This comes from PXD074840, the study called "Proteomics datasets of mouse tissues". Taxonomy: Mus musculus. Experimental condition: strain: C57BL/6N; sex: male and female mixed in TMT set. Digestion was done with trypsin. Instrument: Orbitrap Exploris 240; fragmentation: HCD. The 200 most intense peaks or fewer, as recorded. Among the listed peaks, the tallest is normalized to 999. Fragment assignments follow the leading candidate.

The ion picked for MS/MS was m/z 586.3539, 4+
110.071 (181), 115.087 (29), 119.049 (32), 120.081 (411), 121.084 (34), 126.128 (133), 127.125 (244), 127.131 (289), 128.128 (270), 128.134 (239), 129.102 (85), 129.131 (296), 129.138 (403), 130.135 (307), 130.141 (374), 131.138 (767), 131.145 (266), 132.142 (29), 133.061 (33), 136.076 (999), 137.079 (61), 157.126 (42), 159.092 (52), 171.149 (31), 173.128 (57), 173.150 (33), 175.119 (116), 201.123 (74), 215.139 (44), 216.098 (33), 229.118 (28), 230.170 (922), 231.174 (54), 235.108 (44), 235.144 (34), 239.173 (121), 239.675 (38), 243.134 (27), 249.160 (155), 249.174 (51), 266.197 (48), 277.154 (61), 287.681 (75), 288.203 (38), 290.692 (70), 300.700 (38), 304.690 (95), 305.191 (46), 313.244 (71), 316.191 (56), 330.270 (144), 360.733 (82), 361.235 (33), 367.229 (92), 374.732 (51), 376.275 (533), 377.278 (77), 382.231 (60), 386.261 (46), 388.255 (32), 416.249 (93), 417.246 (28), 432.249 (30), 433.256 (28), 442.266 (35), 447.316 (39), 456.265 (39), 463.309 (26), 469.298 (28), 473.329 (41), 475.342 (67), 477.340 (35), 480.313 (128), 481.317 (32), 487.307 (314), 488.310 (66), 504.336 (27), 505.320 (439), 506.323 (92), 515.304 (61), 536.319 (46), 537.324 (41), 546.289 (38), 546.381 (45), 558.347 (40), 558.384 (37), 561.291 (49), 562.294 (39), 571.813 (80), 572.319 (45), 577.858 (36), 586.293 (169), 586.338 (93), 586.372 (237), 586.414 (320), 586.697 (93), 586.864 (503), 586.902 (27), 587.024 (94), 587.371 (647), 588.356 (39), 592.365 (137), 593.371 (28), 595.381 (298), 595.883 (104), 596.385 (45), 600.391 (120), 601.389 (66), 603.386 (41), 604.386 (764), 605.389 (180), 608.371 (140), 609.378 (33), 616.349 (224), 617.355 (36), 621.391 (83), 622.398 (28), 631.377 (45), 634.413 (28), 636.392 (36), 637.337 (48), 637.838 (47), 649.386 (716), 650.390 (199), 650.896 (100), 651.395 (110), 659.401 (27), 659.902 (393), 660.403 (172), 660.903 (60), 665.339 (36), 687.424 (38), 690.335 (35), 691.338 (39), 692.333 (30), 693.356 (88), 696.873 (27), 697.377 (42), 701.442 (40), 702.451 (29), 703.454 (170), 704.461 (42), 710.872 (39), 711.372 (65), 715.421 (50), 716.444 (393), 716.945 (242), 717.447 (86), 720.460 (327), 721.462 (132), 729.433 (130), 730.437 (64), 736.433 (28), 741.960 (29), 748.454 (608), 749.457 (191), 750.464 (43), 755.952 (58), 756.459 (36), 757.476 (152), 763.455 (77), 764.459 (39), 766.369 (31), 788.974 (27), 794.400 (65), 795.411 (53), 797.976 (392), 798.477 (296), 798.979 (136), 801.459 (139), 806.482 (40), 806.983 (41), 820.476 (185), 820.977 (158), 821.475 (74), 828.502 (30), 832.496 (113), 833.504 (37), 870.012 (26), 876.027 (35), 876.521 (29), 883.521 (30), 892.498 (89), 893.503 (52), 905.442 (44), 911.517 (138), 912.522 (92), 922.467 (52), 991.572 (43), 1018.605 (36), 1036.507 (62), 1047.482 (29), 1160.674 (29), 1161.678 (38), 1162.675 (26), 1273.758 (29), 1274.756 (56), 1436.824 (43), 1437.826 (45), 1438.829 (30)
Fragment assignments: 376.275 y1; 505.320 y2; 604.386 y3; 703.454 y4; 832.496 y5; 595.381 y6(2+); 659.902 y7(2+); 716.444 y8(2+); 797.976 y9(2+); 876.027 y11(2+); 592.365 b3; 649.386 b4; 748.454 b5; 374.732 b5(2+); 911.517 b6; 456.265 b6(2+); 755.952 b9(2+); 820.476 b10(2+); 870.012 b11(2+); 487.307 y2-18; 586.372 y3-18; 788.974 y9-18(2+); 287.681 b3-18(2+); 631.377 b4-18; 316.191 b4-18(2+); 330.270 a1; 477.340 a2; 621.391 a4; 720.460 a5; 883.521 a6; 201.123 int. EV-28; 215.139 int. LE-28; 229.118 int. EV; 235.108 int. FS; 243.134 int. LE; 249.160 int. YL-28; 277.154 int. YL; 600.391 int. LEK[TMT6plex]; 616.349 int. EK[TMT6plex]E; 715.421 int. EK[TMT6plex]EV; 729.433 int. LEK[TMT6plex]E; 763.455 int. YLEK[TMT6plex]; 120.081 imm. F; 136.076 imm. Y; 230.170 whole tag; 126.128 reporter ion; 127.125 reporter ion; 127.131 reporter ion; 128.128 reporter ion; 128.134 reporter ion; 129.131 reporter ion; 129.138 reporter ion; 130.135 reporter ion; 130.141 reporter ion; 131.138 reporter ion; 131.145 reporter ion; 121.084 imm. F M+1; 132.142 reporter ion M+1; 137.079 imm. Y M+1; 231.174 whole tag M+1; 377.278 y1 M+1; 488.310 y2-18 M+1; 506.323 y2 M+1; 593.371 b3 M+1; 595.883 y6(2+) M+1; 596.385 y6(2+) M+2; 601.389 int. LEK[TMT6plex] M+1; 605.389 y3 M+1; 617.355 int. EK[TMT6plex]E M+1; 622.398 a4 M+1; 650.390 b4 M+1; 651.395 b4 M+2; 660.403 y7(2+) M+1; 660.903 y7(2+) M+2; 704.461 y4 M+1; 716.945 y8(2+) M+1; 717.447 y8(2+) M+2; 721.462 a5 M+1; 730.437 int. LEK[TMT6plex]E M+1; 749.457 b5 M+1; 750.464 b5 M+2; 756.459 b9(2+) M+1; 764.459 int. YLEK[TMT6plex] M+1; 798.477 y9(2+) M+1; 798.979 y9(2+) M+2; 820.977 b10(2+) M+1; 821.475 b10(2+) M+2; 833.504 y5 M+1; 876.521 y11(2+) M+1; 912.522 b6 M+1
Match: K[TMT6plex]FSGVYLEK[TMT6plex]EVVEK[TMT6plex] (prob. 99%)
Elemental formula: C101[13C]12H183N20[15N]3O29
Precursor mass error: -0.0 ppm
Intensity explained: 70%
Backbone bonds with an ion: 11 of 13
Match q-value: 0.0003
Protein's organism: Mus musculus
Neutral mass: 2341.386 Da
Stretches of unproven order: K1-S3